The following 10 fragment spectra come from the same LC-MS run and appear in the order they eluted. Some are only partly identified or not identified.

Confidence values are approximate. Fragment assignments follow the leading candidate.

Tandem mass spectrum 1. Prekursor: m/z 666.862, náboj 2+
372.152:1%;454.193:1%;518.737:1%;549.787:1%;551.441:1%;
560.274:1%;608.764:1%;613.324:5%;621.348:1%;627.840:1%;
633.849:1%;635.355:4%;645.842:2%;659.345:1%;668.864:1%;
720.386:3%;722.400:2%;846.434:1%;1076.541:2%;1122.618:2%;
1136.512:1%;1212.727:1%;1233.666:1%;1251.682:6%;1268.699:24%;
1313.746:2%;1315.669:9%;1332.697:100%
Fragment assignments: 1332.697 is prec, 613.324 is b5, 720.386 is y5, 1076.541 is y8
Leading candidate: KQLQDEM[Oxidation]LRR
Confidence: 0.60

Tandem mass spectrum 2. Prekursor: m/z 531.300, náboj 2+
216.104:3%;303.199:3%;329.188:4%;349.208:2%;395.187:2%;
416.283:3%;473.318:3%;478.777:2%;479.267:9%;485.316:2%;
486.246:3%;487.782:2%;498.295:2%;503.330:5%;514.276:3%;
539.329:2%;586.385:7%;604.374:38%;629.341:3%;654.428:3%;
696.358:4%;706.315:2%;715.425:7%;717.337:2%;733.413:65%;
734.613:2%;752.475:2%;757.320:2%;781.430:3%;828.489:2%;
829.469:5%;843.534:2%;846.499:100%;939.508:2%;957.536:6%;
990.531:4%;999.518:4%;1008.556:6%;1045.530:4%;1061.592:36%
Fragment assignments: 846.499 is y7, 733.413 is y6, 604.374 is y5, 1061.592 is prec, 479.267 is y8-NH3(2+), 957.536 is y8-NH3, 829.469 is y7-NH3, 503.330 is y4, 487.782 is y8(2+), 478.777 is y8-H2O(2+), 828.489 is y7-H2O, 485.316 is y4-H2O
Leading candidate: SQLETSLKR
Confidence: 0.99
Molecular formula: C44H80N14O16
Calculated monoisotopic mass: 1060.5877 Da
Explained intensity: 76%

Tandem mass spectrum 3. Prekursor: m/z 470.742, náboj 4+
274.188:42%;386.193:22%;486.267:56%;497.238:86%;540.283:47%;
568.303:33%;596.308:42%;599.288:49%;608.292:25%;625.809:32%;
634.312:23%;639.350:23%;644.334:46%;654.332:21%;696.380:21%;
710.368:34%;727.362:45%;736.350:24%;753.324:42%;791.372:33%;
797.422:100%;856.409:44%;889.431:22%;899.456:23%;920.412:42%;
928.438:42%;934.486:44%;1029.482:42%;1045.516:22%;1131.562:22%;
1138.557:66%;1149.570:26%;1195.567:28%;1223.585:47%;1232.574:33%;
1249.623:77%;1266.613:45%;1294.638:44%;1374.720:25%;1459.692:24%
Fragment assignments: 797.422 is y8, 497.238 is b5-H2O, 1249.623 is y12-NH3, 1138.557 is y11, 540.283 is y5, 1223.585 is b12-H2O, 1266.613 is y12, 934.486 is y9, 596.308 is b6-H2O, 928.438 is b9-H2O, 710.368 is y14-NH3(2+), 1459.692 is b14-H2O, 639.350 is y6, 386.193 is y4-NH3, 696.380 is y7
Leading candidate: EADKAVQGFHTGVHQAGK
Confidence: 0.90
Molecular formula: C81H126N26O26
Calculated monoisotopic mass: 1878.9337 Da
Explained intensity: 46%

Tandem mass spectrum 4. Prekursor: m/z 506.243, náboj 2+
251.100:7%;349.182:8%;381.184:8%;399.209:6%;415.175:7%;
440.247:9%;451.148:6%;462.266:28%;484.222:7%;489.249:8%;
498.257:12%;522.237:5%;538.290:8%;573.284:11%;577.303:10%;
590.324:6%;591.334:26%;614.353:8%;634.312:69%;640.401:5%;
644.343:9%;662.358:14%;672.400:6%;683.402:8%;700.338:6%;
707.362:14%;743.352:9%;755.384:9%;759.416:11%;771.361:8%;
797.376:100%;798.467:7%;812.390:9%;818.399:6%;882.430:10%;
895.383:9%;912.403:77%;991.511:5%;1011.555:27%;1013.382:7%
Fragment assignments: 797.376 is y7, 912.403 is y8, 634.312 is y6, 462.266 is y4, 895.383 is y8-NH3, 349.182 is y3, 451.148 is internal DYGD
Leading candidate: VDYGDISSR
Confidence: 0.99
Molecular formula: C42H66N12O17
Calculated monoisotopic mass: 1010.4669 Da
Explained intensity: 49%

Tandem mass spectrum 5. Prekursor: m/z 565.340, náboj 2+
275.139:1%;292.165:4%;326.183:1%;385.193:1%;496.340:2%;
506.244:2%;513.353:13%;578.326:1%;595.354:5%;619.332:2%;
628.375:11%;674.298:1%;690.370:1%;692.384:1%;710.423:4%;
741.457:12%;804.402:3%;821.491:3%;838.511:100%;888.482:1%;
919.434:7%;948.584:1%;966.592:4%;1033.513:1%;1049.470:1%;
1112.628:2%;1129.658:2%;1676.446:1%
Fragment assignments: 838.511 is y7, 513.353 is y4, 741.457 is y6, 628.375 is y5, 595.354 is internal PLDLR, 966.592 is y8, 292.165 is b2, 821.491 is y7-NH3, 948.584 is y8-H2O, 275.139 is b2-NH3
Leading candidate: YKPLDLRPK
Confidence: 0.99
Molecular formula: C53H88N14O13
Calculated monoisotopic mass: 1128.6655 Da
Explained intensity: 81%

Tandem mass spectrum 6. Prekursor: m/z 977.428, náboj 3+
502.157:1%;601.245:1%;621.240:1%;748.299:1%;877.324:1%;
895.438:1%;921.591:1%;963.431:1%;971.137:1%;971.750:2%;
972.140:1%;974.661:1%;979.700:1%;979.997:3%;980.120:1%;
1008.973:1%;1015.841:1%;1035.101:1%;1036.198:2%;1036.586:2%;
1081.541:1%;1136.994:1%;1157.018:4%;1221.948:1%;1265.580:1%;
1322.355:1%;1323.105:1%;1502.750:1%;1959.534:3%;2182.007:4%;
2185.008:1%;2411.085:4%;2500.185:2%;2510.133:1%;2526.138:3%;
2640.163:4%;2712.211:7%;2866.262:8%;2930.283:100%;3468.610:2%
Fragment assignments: 2930.283 is prec, 2712.211 is y22, 2411.085 is y19, 2526.138 is y20, 971.750 is prec-NH3(3+), 877.324 is b8, 502.157 is b5-H2O
Leading candidate: M[Oxidation]AADDVEEYM[Oxidation]IERPEPEFQDLNEK
Confidence: 0.60

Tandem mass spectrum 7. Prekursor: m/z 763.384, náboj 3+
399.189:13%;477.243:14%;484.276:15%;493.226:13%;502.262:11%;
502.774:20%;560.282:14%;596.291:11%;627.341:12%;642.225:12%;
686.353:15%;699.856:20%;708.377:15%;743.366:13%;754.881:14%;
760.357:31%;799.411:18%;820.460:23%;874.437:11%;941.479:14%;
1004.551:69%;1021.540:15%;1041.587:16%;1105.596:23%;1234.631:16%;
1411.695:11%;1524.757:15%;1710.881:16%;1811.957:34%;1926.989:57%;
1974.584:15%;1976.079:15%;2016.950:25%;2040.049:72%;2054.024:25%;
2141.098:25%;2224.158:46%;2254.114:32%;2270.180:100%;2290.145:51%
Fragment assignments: 2040.049 is y18, 1004.551 is y9, 1926.989 is y17, 1811.957 is y16, 760.357 is b7-H2O, 2141.098 is y19, 820.460 is y7, 1105.596 is y10, 502.774 is y9(2+), 799.411 is y14(2+), 1041.587 is y10-CH4SO, 1710.881 is y15, 1234.631 is y11, 493.226 is internal SIYE
Leading candidate: M[Oxidation]TLDTLSIYETPSM[Oxidation]GLLDKK
Confidence: 0.99
Molecular formula: C99H166N22O35S2
Calculated monoisotopic mass: 2287.1327 Da
Explained intensity: 44%

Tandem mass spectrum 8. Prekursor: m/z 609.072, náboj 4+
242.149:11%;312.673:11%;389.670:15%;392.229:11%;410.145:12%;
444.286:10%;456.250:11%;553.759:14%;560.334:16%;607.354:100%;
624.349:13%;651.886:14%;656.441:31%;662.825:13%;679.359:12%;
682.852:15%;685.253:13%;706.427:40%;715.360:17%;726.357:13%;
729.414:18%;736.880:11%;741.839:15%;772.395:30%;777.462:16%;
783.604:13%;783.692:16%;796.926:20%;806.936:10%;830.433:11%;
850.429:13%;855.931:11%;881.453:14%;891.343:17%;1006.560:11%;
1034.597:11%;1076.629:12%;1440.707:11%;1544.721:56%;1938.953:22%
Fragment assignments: 607.354 is y5, 706.427 is y6, 777.462 is y7, 1076.629 is y10, 855.931 is b16-NH3(2+), 444.286 is y4
Leading candidate: DRPFM[Oxidation]GGQKPNLADLAVYGVLR
Confidence: 0.60

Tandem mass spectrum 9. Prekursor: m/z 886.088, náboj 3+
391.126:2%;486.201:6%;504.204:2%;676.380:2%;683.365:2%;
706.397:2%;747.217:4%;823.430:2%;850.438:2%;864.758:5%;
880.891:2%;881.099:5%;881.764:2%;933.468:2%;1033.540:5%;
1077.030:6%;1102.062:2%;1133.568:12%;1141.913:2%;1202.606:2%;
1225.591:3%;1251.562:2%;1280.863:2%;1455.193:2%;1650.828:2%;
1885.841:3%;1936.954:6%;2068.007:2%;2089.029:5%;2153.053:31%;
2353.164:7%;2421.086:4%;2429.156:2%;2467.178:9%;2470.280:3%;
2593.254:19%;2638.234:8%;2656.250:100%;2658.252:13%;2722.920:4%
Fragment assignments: 2656.250 is prec, 2153.053 is y17, 1133.568 is y18(2+), 2467.178 is y20, 2353.164 is y19, 1077.030 is y17(2+), 486.201 is b4-H2O, 1936.954 is y15, 2089.029 is y17-CH4SO, 864.758 is prec-CH4SO(3+), 1225.591 is y20-NH3(2+), 1650.828 is y12, 706.397 is y5, 504.204 is b4, 933.468 is y14(2+), 391.126 is b3
Leading candidate: [Acetyl]-M[Oxidation]NSLSEANTKFM[Oxidation]FDLFQQFRK
Confidence: 0.90
Molecular formula: C118H178N30O36S2
Calculated monoisotopic mass: 2655.2461 Da
Explained intensity: 68%

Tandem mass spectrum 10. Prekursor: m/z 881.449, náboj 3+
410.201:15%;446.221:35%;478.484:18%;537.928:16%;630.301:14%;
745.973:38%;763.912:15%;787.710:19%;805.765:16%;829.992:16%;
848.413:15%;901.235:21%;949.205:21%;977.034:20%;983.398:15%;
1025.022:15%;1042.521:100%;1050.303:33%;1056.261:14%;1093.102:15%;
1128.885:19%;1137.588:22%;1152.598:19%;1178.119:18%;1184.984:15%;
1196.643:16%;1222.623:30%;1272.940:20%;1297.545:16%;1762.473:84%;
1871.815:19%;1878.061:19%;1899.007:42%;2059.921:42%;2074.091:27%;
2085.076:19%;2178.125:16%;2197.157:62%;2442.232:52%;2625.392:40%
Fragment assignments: 1042.521 is y19(2+), 2197.157 is y20, 2442.232 is y23, 1899.007 is y17, 446.221 is b5, 1178.119 is y22(2+)
Leading candidate: SLSSAINASTGNYLLESVNKLFGEK
Confidence: 0.60

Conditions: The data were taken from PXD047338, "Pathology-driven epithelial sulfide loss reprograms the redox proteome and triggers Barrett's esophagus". Sample species: Homo sapiens. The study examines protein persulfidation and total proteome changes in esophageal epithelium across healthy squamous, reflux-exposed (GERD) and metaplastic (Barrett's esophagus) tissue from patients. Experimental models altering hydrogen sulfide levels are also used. Sample conditions: material: esophageal biopsy. Proteolysis was carried out with trypsin. The experiment used timsTOF Pro 2 as its mass spectrometer.